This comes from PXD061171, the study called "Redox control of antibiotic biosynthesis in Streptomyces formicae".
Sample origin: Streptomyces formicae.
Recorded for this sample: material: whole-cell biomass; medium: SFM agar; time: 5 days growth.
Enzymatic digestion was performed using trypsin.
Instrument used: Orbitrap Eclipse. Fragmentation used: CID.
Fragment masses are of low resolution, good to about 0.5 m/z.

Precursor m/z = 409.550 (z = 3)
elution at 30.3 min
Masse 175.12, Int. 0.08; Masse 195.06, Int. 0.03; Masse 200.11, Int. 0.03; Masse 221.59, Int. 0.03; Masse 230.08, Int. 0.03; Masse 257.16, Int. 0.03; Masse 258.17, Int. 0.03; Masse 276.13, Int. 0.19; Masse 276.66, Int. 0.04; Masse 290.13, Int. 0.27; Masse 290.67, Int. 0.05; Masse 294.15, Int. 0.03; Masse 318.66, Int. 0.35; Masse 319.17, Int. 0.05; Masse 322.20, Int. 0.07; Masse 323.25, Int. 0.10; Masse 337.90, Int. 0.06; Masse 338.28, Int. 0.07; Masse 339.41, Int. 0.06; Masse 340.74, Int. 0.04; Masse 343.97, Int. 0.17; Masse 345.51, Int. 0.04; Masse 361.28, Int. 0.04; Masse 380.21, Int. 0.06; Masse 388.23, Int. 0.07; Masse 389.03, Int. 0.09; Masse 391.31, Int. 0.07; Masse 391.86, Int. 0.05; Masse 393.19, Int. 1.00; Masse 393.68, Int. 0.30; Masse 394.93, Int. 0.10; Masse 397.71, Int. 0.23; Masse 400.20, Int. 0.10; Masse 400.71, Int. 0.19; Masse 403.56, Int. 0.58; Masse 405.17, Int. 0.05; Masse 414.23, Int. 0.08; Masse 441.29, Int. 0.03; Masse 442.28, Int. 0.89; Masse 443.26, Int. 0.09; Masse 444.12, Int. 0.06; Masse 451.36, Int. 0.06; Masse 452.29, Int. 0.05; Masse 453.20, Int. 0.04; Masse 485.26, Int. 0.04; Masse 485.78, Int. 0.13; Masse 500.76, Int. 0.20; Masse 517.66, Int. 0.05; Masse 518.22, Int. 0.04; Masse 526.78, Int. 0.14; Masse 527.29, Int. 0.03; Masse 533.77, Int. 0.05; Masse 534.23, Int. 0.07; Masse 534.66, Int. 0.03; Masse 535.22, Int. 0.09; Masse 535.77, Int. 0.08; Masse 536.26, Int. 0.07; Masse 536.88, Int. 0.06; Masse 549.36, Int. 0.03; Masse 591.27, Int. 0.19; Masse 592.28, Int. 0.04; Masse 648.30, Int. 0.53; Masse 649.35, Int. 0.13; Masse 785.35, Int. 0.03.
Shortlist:
#1 [+304.2071]-HHGWTER [0.99]
Molecular formula: C48[13C]7H80N16[15N]2O14; Matched intensity: 55%; Backbone bonds with an ion: 5 of 6; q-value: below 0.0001; Protein: N-acetylmuramoyl-L-alanine amidase domain-containing protein (KY5_5376c, A0A291QFY1); Position in protein: 158-164; Taxon: Streptomyces formicae; Observed mass: 1225.628 Da; Order taken from the database: T5-E6
Peak annotations:
* 175.12 = y1
* 290.13 = b2^2+
* 318.66 = b3^2+
* 393.19 = y6^2+
* 403.56 = precursor-H2O^3+
* 405.17 = y3
* 414.23 = a1
* 442.28 = b1
* 443.26 = b1 isotope
* 526.78 = b6^2+
* 591.27 = y4
* 592.28 = y4 isotope
* 648.30 = y5
* 649.35 = y5 isotope
* 785.35 = y6